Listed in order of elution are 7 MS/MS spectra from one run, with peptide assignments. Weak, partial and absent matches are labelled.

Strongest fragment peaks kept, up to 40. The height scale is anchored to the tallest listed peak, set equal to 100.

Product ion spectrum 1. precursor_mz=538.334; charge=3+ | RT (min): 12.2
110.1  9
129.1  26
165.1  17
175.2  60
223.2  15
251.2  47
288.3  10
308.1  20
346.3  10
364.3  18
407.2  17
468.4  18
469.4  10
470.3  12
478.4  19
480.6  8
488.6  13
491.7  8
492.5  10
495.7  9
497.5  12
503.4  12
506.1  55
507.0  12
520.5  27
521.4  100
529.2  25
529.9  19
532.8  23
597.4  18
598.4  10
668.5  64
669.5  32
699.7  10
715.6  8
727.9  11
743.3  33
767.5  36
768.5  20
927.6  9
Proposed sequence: no peptide assigned
Precursor neutral mass: 1611.980 Da

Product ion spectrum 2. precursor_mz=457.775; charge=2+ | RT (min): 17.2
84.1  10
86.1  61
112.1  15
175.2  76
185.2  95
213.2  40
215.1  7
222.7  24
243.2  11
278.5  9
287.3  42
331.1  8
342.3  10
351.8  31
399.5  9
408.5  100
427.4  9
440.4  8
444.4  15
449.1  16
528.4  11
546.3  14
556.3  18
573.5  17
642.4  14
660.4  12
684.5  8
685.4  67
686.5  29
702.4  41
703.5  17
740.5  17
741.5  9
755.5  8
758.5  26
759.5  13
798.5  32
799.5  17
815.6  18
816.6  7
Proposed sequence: VLEEIRR
Match probability: 50%
Close rivals: VLEELRR, 50%
Mass alone cannot separate the I and L versions.
Precursor neutral mass: 913.535 Da
Peak identities (best match): 408.5 -> y6^2+, 185.2 -> a2, 175.2 -> y1, 685.4 -> y5-NH3, 86.1 -> imm. L/I, 287.3 -> y4^2+, 702.4 -> y5, 213.2 -> b2, 798.5 -> y6-NH3, 351.8 -> y5^2+, 686.5 -> y5-NH3 iso1, 556.3 -> y4-NH3 or a5, 815.6 -> y6, 703.5 -> y5 iso1, 799.5 -> y6-NH3 iso1, 740.5 -> b6, 573.5 -> y4, 449.1 -> parent-H2O^2+, 444.4 -> y3, 342.3 -> b3, 427.4 -> y3-NH3, 741.5 -> b6 iso1, 684.5 -> y5-H2O, 331.1 -> y2, 816.6 -> y6 iso1

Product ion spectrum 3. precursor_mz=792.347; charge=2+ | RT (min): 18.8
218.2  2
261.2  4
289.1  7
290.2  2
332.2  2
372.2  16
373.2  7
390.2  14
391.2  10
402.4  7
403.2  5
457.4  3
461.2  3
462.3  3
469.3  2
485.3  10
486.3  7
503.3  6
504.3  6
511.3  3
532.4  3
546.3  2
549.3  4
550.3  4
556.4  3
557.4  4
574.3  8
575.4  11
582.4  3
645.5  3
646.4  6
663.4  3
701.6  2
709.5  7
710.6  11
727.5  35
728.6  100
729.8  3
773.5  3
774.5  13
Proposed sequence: unidentified
Precursor neutral mass: 1582.679 Da

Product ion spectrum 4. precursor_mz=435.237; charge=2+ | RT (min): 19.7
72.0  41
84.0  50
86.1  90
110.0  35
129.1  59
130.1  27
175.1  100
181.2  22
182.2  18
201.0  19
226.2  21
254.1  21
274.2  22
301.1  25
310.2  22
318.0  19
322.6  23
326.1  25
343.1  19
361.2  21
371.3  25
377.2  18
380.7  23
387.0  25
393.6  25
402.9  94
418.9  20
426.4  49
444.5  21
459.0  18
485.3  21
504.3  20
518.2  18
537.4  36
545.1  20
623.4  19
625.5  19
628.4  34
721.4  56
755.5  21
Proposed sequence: not identified
Precursor neutral mass: 868.459 Da

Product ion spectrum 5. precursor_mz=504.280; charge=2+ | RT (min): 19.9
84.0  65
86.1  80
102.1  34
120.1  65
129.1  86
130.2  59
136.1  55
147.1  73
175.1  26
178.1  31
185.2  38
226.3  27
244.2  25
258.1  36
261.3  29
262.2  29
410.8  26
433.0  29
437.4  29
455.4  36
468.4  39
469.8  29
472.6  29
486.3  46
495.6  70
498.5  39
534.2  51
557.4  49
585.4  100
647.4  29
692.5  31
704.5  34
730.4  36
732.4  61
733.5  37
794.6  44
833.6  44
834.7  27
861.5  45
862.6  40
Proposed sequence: no reliable match
Precursor neutral mass: 1006.545 Da

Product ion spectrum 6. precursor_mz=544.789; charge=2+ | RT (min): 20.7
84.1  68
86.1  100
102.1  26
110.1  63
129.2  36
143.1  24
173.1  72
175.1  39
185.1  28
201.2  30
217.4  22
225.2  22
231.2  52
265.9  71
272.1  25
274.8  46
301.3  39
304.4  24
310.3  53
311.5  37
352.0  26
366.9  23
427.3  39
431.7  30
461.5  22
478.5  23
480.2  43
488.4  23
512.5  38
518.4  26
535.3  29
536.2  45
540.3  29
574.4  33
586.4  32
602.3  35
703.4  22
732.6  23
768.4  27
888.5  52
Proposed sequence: SIANESLQAR
Match probability: 85%
Close rivals: none
Elemental formula: C44H77N15O17
Protein's organism: Toxoplasma gondii
Precursor neutral mass: 1087.563 Da
Order not shown by the fragments: S1-I2, L7-A9
Peak identities: 86.1 -> imm. L/I, 173.1 -> a2, 888.5 -> y8, 175.1 -> y1, 602.3 -> b6, 574.4 -> y5, 201.2 -> b2, 272.1 -> b3, 703.4 -> y6

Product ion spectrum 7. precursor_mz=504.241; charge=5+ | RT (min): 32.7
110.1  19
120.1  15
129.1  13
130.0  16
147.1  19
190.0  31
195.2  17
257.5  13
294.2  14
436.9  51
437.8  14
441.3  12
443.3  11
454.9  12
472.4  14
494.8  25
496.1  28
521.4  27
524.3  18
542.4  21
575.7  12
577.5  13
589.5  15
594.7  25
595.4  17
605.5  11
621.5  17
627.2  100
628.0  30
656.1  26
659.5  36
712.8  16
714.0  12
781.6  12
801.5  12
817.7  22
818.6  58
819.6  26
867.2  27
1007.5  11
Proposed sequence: unknown
Precursor neutral mass: 2516.169 Da

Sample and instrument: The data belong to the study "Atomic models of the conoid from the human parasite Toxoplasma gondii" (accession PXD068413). Species: Toxoplasma gondii. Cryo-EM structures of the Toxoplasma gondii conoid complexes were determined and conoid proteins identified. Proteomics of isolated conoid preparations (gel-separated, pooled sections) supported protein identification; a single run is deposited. Protease for the digest: trypsin. Mass spectrometer: Orbitrap Eclipse. The fragment scans are low resolution (about ±0.5 m/z).